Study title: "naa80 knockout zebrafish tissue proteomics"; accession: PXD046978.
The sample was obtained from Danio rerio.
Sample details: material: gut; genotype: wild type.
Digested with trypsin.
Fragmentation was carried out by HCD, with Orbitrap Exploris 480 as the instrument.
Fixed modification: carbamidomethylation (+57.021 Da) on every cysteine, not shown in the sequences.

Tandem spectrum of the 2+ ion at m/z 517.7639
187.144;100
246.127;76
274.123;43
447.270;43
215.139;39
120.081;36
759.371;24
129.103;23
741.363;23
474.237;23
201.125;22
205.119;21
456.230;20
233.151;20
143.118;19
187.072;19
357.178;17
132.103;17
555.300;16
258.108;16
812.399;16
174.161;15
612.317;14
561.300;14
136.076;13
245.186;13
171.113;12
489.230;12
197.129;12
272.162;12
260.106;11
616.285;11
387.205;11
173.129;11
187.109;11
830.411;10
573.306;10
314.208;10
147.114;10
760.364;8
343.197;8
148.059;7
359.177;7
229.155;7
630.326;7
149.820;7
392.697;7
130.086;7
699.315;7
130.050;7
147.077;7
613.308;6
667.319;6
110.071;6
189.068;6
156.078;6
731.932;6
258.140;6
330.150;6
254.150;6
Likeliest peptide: TIMGAVGEAVS
Probability correct: 0.99
PTMs: none
Molecular formula: C43H75N11O16S
Precursor error: +1.8 ppm
Matched intensity: 40%
Source protein: Hemoglobin subunit alpha (hbaa1, Q803Z5)
Organism: Danio rerio
Measured neutral mass: 1033.513 Da
Specificity: one end was not made by the enzyme
Order not shown by the fragments: T1-I2, M3-A5, V10-S11
Annotated peaks:
187.144: a2
215.139: b2
759.371: b8
741.363: b8-H2O
474.237: b5
205.119: y2
456.230: b5-H2O
357.178: int(AVGE)
555.300: b6-H2O
258.108: int(GEA)
812.399: b9-H2O
612.317: b7-H2O
197.129: b2-H2O
260.106: int(MGA)
187.109: y2-H2O
830.411: b9
573.306: b6
359.177: int(MGAV)
630.326: b7